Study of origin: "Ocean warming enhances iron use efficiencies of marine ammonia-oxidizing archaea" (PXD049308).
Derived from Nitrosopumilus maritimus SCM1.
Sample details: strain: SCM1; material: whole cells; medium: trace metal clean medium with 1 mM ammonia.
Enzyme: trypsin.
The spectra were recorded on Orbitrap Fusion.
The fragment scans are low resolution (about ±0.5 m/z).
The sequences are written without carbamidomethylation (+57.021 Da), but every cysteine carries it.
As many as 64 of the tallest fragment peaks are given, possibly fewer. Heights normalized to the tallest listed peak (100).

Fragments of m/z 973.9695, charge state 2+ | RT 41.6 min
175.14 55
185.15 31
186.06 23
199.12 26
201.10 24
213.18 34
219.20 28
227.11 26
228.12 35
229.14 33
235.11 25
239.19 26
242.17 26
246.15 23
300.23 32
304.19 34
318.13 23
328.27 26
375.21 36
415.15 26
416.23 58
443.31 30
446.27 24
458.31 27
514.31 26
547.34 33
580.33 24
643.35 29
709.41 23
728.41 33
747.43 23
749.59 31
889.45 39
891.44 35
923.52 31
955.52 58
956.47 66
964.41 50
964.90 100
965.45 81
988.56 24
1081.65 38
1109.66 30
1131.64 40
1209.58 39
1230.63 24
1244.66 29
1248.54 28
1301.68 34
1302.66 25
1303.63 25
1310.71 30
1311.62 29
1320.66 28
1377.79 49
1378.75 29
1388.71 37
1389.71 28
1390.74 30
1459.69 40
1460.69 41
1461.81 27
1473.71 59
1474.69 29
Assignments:
219.20  a2
304.19  b3
375.21  b4
416.23  y4
446.27  a5
547.34  y5
643.35  y6-NH3
747.43  y7
964.90  precursor-H2O++
1209.58  y11
1310.71  y12
1311.62  y12 isotope
1473.71  y13
1474.69  y13 isotope
Sequence: FVGAVYTTTMESIMPDGK (90%)
Calculated monoisotopic mass: 1945.9165 Da
Mass error: +4.1 ppm
Bonds covered: 8 of 17
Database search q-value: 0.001
Taxon: Nitrosopumilus maritimus
Stretches of unproven order: F1-G3, T8-E11, S12-I13, P15-K18